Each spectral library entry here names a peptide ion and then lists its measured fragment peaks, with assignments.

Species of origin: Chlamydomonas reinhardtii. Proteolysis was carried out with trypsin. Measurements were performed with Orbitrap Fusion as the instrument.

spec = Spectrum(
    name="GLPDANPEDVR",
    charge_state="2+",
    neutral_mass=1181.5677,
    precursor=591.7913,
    ions=[(112.050, 96), (136.061, 48), (143.118, 159, "a2"), (152.056, 182), (173.485, 127), (192.445, 47), (213.087, 244, "int(PD)"), (215.138, 53), (220.345, 50), (222.191, 48), (232.145, 53), (251.102, 82), (262.486, 47), (274.187, 314, "y2"), (284.123, 101, "int(PDA)"), (309.447, 51), (324.104, 52), (339.895, 47), (347.057, 64), (349.877, 50), (365.734, 47), (367.977, 48), (381.292, 50), (398.166, 201, "int(PDAN)"), (403.060, 51), (408.616, 48), (409.523, 48), (425.919, 50), (426.976, 53), (427.863, 54), (442.027, 52), (465.920, 59), (497.732, 61, "y9-H2O^2+"), (500.541, 48), (506.737, 1000, "y9^2+"), (522.989, 51), (546.361, 47), (568.271, 48, "b6"), (608.163, 51), (615.308, 351, "y5"), (647.354, 60), (729.352, 149, "y6"), (739.290, 74), (741.088, 47), (742.776, 47), (792.518, 52), (800.388, 264, "y7"), (844.021, 52), (864.187, 50), (900.945, 49), (915.417, 210, "y8"), (937.922, 49), (955.792, 50), (988.370, 51), (1005.003, 53), (1006.983, 50), (1012.469, 186, "y9"), (1021.368, 51), (1073.797, 47), (1097.194, 48), (1155.072, 51), (1163.572, 49), (1168.570, 50), (1183.309, 49)]
)
Match confidence: 0.99